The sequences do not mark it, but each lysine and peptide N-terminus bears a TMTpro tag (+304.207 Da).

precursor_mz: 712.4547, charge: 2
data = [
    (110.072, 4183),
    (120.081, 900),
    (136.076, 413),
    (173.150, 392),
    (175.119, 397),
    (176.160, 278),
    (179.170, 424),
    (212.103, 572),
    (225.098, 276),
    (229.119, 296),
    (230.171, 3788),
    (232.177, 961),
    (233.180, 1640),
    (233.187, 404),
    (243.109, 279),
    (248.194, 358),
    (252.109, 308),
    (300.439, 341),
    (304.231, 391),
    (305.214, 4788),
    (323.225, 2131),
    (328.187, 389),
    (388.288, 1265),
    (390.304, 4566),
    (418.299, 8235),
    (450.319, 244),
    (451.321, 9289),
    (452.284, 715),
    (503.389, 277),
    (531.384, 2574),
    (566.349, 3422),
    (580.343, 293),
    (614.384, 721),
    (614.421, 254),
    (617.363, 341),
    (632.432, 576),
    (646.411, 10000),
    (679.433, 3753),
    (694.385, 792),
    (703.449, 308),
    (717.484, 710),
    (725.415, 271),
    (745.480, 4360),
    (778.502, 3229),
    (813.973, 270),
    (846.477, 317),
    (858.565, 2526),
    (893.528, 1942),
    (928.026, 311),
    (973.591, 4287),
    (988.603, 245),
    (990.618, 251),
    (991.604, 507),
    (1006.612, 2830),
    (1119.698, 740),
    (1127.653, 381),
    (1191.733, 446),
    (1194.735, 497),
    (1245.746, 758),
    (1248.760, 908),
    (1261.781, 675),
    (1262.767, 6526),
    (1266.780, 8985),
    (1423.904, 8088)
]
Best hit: IIDVIDK
Match probability: 50%
Alternative assignments: ILDVLDK, 50%
The I/L forms fit the peaks equally well.
Precursor neutral mass: 1422.895 Da
What each peak is, assuming the first:
| m/z | ion |
|---|---|
| 229.119 | internal ID |
| 305.214 | cleaved tag |
| 328.187 | internal IDV |
| 390.304 | a1+ |
| 418.299 | b1+ |
| 451.321 | y1+ |
| 503.389 | a2+ |
| 531.384 | b2+ |
| 566.349 | y2+ |
| 646.411 | b3+ |
| 679.433 | y3+ |
| 703.449 | p-H2O++ |
| 717.484 | a4+ |
| 745.480 | b4+ |
| 778.502 | y4+ |
| 858.565 | b5+ |
| 893.528 | y5+ |
| 973.591 | b6+ |
| 988.603 | y6-H2O+ |
| 1006.612 | y6+ |
| 1423.904 | p+ |

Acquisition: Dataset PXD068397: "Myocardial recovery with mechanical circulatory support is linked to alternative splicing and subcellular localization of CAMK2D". The sample comes from Homo sapiens. The digestion used trypsin. Source instrument: Q Exactive HF-X. Fragment m/z values are singly charged equivalents where a charge could be assigned, and as recorded otherwise.